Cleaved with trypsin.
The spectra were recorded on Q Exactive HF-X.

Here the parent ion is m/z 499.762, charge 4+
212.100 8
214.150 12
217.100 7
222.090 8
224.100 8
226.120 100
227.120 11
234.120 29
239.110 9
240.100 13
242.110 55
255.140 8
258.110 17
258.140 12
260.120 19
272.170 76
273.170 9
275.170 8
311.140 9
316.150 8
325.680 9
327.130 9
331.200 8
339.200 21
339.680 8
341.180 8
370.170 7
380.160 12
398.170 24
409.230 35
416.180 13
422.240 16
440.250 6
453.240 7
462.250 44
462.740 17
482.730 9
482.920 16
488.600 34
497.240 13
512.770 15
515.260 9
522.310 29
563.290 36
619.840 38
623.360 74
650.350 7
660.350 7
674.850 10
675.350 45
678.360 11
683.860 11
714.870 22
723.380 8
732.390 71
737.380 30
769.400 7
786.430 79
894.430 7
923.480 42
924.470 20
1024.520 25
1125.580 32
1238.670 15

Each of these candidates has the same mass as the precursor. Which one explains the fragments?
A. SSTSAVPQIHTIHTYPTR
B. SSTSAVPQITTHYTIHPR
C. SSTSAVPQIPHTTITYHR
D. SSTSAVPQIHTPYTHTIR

Answer B: SSTSAVPQITTHYTIHPR.

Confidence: 0.99
Assigned peaks: 226.120 -> internal-PQ | 786.430 -> y6 | 272.170 -> y2 | 623.360 -> y5 | 732.390 -> y12²⁺ | 675.350 -> y11-NH3²⁺ | 462.250 -> y7²⁺ | 923.480 -> y7 | 619.840 -> y10²⁺ | 563.290 -> y9²⁺ | 409.230 -> y3 | 488.600 -> y12³⁺ | 1125.580 -> y9 | 522.310 -> y4 | 1024.520 -> y8 | 339.200 -> internal-PQI | 258.110 -> b3-H2O | 512.770 -> y8²⁺ | 1238.670 -> y10 | 416.180 -> b5-H2O | 678.360 -> internal-PQITTH | 683.860 -> y11²⁺ | 674.850 -> y11-H2O²⁺ | 515.260 -> internal-HYTI | 723.380 -> y12-H2O²⁺ | 769.400 -> y6-NH3 | 453.240 -> y7-H2O²⁺ | 440.250 -> internal-PQIT